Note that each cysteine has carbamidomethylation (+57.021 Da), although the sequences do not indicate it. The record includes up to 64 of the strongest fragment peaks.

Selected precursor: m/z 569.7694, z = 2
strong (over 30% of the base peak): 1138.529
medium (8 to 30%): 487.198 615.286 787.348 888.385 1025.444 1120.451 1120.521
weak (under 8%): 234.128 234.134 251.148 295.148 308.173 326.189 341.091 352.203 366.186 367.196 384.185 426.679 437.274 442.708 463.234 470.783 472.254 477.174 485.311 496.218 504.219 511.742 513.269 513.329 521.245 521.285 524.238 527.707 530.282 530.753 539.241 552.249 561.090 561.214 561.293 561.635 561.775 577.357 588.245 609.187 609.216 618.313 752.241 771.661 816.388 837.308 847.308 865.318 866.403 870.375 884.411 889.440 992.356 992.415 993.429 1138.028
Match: IHTGDKPY(ph)K
Reliability: highly likely, 90%
Other possibilities: LHTGDKPY(ph)K, less likely, 10%
I/L variants: identical fragment masses.
PTMs: phosphorylation on Y8; Chemical formula: C48H76N13O17P; Cleavages seen: 6 of 8; Order not fixed by the main ion series: G4-D5, P7-Y8
Marked peaks under the best match: {"y3": 487.198, "y4": 615.286, "y6": 787.348, "y7": 888.385, "y8": 1025.444, "b2": 251.148, "b3": 352.203, "b5": 524.238, "b8": 992.415, "y7-H2O": 870.375, "y8-H2O²⁺": 504.219, "p": 1138.529}

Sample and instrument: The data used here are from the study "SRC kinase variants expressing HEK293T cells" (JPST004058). The origin of the sample is Homo sapiens. Experimental condition: strain: HEK293T; material: cell lysate; extract: TiO2 phosphopeptide enrichment. Protein digestion was performed with trypsin.